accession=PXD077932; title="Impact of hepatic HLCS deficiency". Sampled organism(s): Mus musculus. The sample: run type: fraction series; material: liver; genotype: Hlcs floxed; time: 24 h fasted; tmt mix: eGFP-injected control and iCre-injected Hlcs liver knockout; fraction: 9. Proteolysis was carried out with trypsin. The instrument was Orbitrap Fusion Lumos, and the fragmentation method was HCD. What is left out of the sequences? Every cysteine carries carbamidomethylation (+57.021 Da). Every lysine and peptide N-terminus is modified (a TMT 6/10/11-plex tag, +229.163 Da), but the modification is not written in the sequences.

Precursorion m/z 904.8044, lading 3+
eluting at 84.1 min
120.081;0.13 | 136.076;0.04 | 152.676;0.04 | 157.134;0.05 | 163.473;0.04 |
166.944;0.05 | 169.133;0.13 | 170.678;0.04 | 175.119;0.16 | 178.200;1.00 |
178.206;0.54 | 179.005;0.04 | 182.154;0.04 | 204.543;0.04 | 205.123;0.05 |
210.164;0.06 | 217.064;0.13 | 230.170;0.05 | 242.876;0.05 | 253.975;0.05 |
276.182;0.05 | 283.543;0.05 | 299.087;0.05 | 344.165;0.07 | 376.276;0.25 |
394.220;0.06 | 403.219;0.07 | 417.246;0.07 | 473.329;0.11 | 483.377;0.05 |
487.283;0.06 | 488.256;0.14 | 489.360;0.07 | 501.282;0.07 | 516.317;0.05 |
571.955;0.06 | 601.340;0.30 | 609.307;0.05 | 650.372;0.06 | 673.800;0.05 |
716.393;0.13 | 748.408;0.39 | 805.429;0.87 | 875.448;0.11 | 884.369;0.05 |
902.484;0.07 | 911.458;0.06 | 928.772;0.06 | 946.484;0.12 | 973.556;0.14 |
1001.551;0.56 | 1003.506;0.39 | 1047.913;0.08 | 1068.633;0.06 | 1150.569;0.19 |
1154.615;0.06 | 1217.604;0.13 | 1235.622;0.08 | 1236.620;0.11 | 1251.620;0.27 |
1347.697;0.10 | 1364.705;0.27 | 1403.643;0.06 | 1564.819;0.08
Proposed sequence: EEIFGPVM(ox)SILTFGTEAEVLER
Est. probability: 0.99
Alternatives: none
Elemental formula: C119[13C]4H195N26[15N]O39S
Calculated mass: 2711.3931 Da
Share of listed intensity explained: 53%
From protein: 4-trimethylaminobutyraldehyde dehydrogenase (Aldh9a1, Q9JLJ2)
Protein's organism: Mus musculus
Observed mass: 2711.391 Da
Residues the ladder does not order: E1-E2, T15-E16, A17-E18, L20-E21
Fragment matches:
y1 175.12
y3 417.25
y4 516.32
y6 716.39
y8 946.48
y9 1003.51
y10 1150.57
y11 1251.62
y12 1364.71
y14 1564.82
b2 488.26
b3 601.34
b4 748.41
b5 805.43
b6 902.48
b7 1001.55
b9 1235.62
b9-H2O 1217.60
a7 973.56
internal PVM(ox) 344.17
imm F 120.08
cleaved tag 230.17
b9 13C 1236.62